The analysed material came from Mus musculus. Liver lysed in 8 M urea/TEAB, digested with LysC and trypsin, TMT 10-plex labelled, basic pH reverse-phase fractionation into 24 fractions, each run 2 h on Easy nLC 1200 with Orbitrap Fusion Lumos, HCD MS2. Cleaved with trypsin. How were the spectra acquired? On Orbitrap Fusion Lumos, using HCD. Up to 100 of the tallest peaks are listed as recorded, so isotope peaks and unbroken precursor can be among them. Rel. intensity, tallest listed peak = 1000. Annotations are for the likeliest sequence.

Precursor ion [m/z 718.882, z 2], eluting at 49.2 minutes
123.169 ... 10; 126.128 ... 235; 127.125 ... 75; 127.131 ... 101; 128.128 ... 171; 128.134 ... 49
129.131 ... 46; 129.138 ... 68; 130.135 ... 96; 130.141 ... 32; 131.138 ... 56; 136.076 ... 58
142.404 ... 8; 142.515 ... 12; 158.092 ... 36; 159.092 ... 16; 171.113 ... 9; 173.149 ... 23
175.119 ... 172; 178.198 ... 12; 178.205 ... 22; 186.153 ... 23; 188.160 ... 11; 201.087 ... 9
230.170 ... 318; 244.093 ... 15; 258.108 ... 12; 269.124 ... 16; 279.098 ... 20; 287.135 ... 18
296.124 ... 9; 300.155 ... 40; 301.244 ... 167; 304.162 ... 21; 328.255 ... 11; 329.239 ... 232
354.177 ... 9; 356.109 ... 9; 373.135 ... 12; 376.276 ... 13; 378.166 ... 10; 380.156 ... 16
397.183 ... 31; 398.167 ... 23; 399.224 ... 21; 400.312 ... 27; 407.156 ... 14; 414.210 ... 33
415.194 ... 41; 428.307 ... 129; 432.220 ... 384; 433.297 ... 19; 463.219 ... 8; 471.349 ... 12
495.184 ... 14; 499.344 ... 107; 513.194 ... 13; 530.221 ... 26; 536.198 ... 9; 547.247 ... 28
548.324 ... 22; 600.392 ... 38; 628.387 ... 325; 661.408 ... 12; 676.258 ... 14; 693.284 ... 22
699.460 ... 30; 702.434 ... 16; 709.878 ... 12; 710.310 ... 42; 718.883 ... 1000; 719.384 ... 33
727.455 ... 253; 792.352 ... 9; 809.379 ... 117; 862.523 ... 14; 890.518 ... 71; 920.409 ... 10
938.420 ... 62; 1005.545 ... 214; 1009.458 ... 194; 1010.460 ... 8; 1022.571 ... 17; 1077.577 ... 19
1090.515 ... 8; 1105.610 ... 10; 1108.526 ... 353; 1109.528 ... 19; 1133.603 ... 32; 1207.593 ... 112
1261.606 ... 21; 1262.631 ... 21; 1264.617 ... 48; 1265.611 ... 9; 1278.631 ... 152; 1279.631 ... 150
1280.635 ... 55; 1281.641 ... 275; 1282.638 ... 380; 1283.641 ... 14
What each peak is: y1 +R 175.119 | y2 +E 304.162 | y3 +Q 432.220 | y4 +D 547.247 | y5 +Y 710.310 | y6 +V 809.379 | y7 +E 938.420 | y8 +A 1009.458 | y9 +V 1108.526 | b1 +(tmt)-V 329.239 | b2 +V 428.307 | b3 +A 499.344 | b4 +E 628.387 | b5 +V 727.455 | b6 +Y 890.518 | b7 +D 1005.545 | b8 +Q 1133.603 | y1-NH3 158.092 | y2-NH3 287.135 | y3-H2O 414.210 | y3-NH3 415.194 | y4-NH3 530.221 | y5-NH3 693.284 | y6-NH3 792.352 | y7-H2O 920.409 | y9-H2O 1090.515 | a1 301.244 | a2 400.312 | a3 471.349 | a4 600.392 | a5 699.460 | a6 862.523 | a8 1105.610 | p-H2O 2+ 709.878 | p 2+ 718.883 | internal VA 171.113 | internal AE 201.087 | internal DQ 244.093 | internal QE 258.108 | internal YD 279.098 | internal VAE 300.155 | internal DQE 373.135 | internal VYD 378.166 | internal VAEV 399.224 | internal YDQ 407.156 | internal AEVY 463.219 | internal YDQE 536.198 | Imm-Y 136.076 | whole tag 230.170 | tag reporter 126.128 | tag reporter 127.125 | tag reporter 127.131 | tag reporter 128.128 | tag reporter 128.134 | tag reporter 129.131 | tag reporter 129.138 | tag reporter 130.135 | tag reporter 130.141 | tag reporter 131.138 | p 2+ iso1 719.384 | y8 iso1 1010.460 | y9 iso1 1109.528
Best hit: (tmt)-VVAEVYDQER - 99%
Modified residues: a TMT 6/10/11-plex tag on the N-terminus; Elemental formula: C60[13C]4H102N15[15N]O21; Theoretical neutral mass: 1435.7510 Da; Backbone bonds with an ion: 9 of 9; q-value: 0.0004; From protein: Poly(U)-binding-splicing factor PUF60 (Puf60, Q3UEB3); Residues: 547-556; Species: Mus musculus; Neutral mass: 1435.749 Da; Residues the ladder does not order: none